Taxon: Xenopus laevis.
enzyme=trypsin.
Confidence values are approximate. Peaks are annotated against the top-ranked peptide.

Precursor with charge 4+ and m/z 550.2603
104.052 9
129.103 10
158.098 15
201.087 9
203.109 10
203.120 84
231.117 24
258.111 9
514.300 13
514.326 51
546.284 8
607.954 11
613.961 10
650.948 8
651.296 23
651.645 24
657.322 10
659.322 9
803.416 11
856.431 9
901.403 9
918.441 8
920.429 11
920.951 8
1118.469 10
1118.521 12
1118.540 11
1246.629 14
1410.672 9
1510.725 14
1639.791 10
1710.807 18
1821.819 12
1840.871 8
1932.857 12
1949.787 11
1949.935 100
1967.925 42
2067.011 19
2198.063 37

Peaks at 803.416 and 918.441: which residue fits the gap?
Measured gap 115.025 versus residue mass 115.027: a match to aspartate (D).

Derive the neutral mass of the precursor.
A neutral mass of 2197.012 Da follows from (m/z − 1.00728) × 4.

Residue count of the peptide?
Residues: 18.

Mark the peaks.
{"y6+": 803.416, "y7+": 918.441, "y9+": 1118.521, "y10+": 1246.629, "y12+": 1510.725, "y13+": 1639.791, "y14+": 1710.807, "y15++": 920.429, "y15+++": 613.961, "y16+": 1967.925, "y17+": 2067.011, "b2+": 231.117, "y1-H2O+": 129.103, "y5-NH3+": 657.322, "y7-NH3+": 901.403, "y15-H2O+": 1821.819, "y16-H2O+": 1949.935, "a2+": 203.120, "precursor+": 2198.063, "int. EA": 201.087, "int. QE": 258.111, "immonium M": 104.052}

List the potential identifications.
* MVQEAETYKAEDEQQRDK: secure

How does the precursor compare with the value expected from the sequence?
Calculated m/z: 550.2562; error: +7.4 ppm.

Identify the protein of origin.
Heat shock 70 kDa protein (hspa8.L, Q7ZTK6), residues 518 to 535; number of other genes with the same peptide: 1.